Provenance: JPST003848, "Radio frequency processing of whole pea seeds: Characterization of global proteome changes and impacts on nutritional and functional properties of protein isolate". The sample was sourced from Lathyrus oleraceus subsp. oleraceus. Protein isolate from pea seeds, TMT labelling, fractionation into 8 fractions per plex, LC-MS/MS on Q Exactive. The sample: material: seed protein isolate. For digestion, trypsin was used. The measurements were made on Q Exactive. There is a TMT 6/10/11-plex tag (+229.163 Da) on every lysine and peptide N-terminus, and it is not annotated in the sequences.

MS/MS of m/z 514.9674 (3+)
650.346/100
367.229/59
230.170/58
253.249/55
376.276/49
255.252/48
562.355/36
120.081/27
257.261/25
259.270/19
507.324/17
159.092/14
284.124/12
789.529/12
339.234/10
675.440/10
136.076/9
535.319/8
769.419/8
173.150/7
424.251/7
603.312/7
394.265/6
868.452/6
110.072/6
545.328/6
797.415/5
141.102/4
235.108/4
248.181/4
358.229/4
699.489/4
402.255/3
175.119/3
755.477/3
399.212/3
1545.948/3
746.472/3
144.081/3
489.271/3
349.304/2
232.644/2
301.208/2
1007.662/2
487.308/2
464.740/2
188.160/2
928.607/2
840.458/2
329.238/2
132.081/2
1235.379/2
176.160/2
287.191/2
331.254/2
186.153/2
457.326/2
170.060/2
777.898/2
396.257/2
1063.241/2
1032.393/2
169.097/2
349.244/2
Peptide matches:
1. HPADFALWK | 0.99
Mods: only the fixed ones; Molecular formula: C69[13C]8H113N15[15N]2O16; Precursor mass error: +2.8 ppm; Cleavages seen: 8 of 8; Protein: cysteine--tRNA ligase (KIW84_066052, A0A9D4WH17); Taxon: Pisum sativum; Precursor neutral mass: 1541.880 Da
Fragment annotation: 376.276 -> y1, 562.355 -> y2, 675.440 -> y3, 746.472 -> y4, 367.229 -> b1, 232.644 -> b2^2+, 535.319 -> b3, 650.346 -> b4, 797.415 -> b5, 399.212 -> b5^2+, 868.452 -> b6, 545.328 -> y2-NH3, 339.234 -> a1, 507.324 -> a3, 769.419 -> a5, 840.458 -> a6, 141.102 -> internal PA-CO, 169.097 -> internal PA, 284.124 -> internal PAD, 110.072 -> imm. H, 120.081 -> imm. F, 159.092 -> imm. W, 230.170 -> intact tag